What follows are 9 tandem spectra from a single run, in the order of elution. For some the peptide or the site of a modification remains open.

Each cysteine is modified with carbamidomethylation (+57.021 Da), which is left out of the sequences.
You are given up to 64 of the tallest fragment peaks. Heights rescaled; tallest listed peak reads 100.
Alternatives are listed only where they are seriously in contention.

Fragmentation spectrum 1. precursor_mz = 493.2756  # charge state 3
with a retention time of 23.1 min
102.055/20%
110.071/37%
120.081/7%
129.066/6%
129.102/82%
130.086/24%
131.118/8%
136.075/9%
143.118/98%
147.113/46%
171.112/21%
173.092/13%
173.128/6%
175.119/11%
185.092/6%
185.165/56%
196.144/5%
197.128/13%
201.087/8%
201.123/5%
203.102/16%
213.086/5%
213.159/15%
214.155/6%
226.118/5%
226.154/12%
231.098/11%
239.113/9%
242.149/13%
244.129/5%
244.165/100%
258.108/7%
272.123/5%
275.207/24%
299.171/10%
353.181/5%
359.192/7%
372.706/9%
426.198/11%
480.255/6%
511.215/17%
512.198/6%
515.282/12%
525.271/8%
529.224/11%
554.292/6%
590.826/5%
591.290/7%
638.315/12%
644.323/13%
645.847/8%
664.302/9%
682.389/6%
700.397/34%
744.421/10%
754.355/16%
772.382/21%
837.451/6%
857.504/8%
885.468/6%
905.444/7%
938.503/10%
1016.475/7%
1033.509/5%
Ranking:
#1 GLQLQTHPNVDKK | near certain, 99%
Modified residues: none | Protein's organism: Sparus aurata
Matched peaks: 110.071 (imm. H) | 129.102 (y1-H2O) | 130.086 (y1-NH3) | 143.118 (a2) | 147.113 (y1) | 171.112 (b2) | 275.207 (y2) | 299.171 (b3) | 426.198 (int(PNVD)) | 480.255 (int(LQTH)) | 525.271 (y9-NH3++) | 554.292 (int(PNVDK)) | 645.847 (y11-NH3++) | 682.389 (y6-H2O) | 700.397 (y6) | 837.451 (y7) | 938.503 (y8)

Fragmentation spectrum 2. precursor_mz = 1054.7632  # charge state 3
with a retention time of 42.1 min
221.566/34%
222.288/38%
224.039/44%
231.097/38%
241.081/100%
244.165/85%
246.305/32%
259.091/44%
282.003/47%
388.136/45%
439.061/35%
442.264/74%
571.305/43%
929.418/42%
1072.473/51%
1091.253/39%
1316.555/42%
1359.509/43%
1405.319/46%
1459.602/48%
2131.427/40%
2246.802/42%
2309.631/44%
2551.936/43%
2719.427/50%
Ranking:
#1 AAAAKEEEEEEEEEEEEEEQEDEPTPK | very likely, 90%
Modified residues: none | Protein's organism: Sparus aurata
Matched peaks: 244.165 (y2) | 388.136 (int(EEE)) | 442.264 (y4) | 571.305 (y5) | 929.418 (b9) | 1072.473 (y9) | 1316.555 (b12) | 1459.602 (y12)

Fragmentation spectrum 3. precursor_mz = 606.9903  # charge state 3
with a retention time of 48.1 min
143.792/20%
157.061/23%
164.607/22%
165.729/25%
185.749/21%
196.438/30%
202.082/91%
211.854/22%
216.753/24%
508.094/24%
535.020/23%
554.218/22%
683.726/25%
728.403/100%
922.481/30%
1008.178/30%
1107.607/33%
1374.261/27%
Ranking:
#1 SNVNGGAIAIGHPLGASGAR | toss-up, 60%
Matched peaks: 202.082 (b2) | 728.403 (y8) | 922.481 (y10)

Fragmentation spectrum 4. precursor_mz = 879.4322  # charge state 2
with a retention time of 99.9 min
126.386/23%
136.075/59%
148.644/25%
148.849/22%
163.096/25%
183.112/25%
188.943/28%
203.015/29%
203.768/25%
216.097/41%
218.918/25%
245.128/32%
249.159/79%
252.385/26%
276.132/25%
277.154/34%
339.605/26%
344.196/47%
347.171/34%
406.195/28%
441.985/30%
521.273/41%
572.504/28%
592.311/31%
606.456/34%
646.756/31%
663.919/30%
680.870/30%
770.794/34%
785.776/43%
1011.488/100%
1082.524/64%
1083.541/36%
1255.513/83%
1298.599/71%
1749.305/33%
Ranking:
#1 AAFGLSEAGFNTACITK | very likely, 90%
Modified residues: only the fixed ones | Protein's organism: Sparus aurata
Matched peaks: 276.132 (int(AFG)) | 347.171 (b4) | 521.273 (y4) | 592.311 (y5) | 1011.488 (y9) | 1082.524 (y10) | 1298.599 (y12)

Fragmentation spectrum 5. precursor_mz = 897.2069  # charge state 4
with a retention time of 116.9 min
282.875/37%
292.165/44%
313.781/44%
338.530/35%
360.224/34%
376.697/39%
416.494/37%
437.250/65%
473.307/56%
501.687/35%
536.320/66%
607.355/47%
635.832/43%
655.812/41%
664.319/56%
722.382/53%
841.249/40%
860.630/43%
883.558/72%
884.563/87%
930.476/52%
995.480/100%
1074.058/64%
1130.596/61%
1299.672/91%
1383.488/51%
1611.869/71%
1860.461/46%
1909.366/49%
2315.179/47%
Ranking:
#1 HTVVVADTGDFNAIDEYKPQDATTNPSLILAAAK | very likely, 90%
Modified residues: none | Protein's organism: Sparus aurata
Matched peaks: 360.224 (y4) | 437.250 (b4) | 473.307 (y5) | 536.320 (b5) | 607.355 (b6) | 664.319 (b13++) | 722.382 (b7) | 883.558 (y9) | 995.480 (b10)

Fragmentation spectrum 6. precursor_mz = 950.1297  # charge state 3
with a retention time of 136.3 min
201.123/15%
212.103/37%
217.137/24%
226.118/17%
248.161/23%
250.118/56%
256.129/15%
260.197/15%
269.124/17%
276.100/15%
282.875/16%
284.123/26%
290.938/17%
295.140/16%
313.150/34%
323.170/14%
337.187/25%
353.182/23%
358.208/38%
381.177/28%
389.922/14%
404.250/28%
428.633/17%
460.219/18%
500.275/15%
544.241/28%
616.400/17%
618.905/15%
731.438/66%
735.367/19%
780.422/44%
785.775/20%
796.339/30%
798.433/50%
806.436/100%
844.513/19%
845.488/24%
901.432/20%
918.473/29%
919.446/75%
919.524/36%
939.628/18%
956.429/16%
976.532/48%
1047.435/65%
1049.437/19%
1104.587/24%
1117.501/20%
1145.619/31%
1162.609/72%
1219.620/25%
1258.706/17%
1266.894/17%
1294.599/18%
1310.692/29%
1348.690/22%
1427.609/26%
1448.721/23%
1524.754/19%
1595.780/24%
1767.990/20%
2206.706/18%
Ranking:
#1 EVCTHFCLPPGEYLIIPSTFEPNK | very likely, 90%
Modified residues: only the fixed ones | Protein's organism: Sparus aurata
Matched peaks: 201.123 (a2) | 358.208 (y3) | 735.367 (y6) | 901.432 (y8-H2O) | 919.446 (y8) | 1047.435 (b8) | 1145.619 (y10) | 1258.706 (y11) | 1294.599 (b22++) | 1427.609 (b12)

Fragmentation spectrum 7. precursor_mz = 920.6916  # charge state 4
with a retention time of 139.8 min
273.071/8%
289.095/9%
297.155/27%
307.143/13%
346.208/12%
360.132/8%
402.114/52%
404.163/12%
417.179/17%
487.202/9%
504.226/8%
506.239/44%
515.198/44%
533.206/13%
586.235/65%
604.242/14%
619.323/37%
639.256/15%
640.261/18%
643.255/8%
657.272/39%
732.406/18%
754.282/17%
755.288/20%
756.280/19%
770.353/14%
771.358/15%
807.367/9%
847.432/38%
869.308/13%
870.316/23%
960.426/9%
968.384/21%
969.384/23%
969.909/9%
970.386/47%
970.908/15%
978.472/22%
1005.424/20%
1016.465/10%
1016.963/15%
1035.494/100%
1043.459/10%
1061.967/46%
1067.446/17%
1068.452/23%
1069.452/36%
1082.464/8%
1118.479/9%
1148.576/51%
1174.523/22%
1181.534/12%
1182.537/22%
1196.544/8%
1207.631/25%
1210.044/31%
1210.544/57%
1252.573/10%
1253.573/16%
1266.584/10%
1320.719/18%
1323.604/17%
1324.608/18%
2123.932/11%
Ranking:
#1 AIIDCGFEHPSEVQHECIPQAILGMDILCQAK | very likely, 90%
Modified residues: only the fixed ones | Protein's organism: Sparus aurata
Matched peaks: 297.155 (int(PQA)) | 346.208 (y3) | 360.132 (int(CQA)) | 417.179 (int(LGMD)) | 506.239 (y4) | 619.323 (y5) | 732.406 (y6) | 847.432 (y7) | 978.472 (y8) | 1005.424 (b17++) | 1035.494 (y9) | 1043.459 (b9) | 1061.967 (b18++) | 1148.576 (y10) | 1174.523 (b20++) | 1210.044 (b21++) | 1210.544 (b21++ iso1) | 1266.584 (b22++)

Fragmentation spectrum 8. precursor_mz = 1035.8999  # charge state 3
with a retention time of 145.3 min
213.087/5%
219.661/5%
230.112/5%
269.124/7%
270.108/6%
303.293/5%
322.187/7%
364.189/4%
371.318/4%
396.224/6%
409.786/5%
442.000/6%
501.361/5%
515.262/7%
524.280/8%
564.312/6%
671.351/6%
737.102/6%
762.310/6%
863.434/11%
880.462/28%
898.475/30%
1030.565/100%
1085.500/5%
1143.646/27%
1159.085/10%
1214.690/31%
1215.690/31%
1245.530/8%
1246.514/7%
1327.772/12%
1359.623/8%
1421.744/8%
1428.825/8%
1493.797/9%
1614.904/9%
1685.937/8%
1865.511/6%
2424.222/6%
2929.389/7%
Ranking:
#1 GPGFGVGVGGIPGAGLQAGQTIALPAQGLIEFR | very likely, 90%
Modified residues: none | Protein's organism: Sparus aurata
Matched peaks: 230.112 (int(QT)) | 322.187 (y2) | 396.224 (int(PGAGL)) | 515.262 (b6) | 524.280 (int(PGAGLQ)) | 564.312 (y4) | 671.351 (b8) | 880.462 (b11-H2O) | 898.475 (b11) | 1030.565 (y9) | 1143.646 (y10) | 1214.690 (y11) | 1215.690 (y11 iso1) | 1327.772 (y12) | 1421.744 (b17) | 1428.825 (y13)

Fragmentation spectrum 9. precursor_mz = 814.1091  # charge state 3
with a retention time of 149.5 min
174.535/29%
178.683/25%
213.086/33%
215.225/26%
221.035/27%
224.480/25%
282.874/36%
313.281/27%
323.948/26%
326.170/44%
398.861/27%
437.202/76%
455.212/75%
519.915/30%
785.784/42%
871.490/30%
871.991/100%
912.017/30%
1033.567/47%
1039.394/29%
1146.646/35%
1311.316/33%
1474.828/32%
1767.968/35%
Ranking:
#1 [Gln->pyro-Glu]-QLTEMLPGILSQLGADSLSSLRK | very likely, 90%
Modified residues: cyclisation to pyroglutamate on the N-terminus | Protein's organism: Sparus aurata
Matched peaks: 326.170 (b3) | 437.202 (b4-H2O) | 455.212 (b4) | 871.490 (y17++) | 1033.567 (y10) | 1146.646 (y11) | 1474.828 (y14)

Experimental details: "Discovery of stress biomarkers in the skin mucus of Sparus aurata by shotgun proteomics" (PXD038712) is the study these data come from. Sampled organism(s): Sparus aurata. The sample: material: skin mucus; treatment: hypoxia. Protease used: trypsin. Instrument of acquisition: Q Exactive.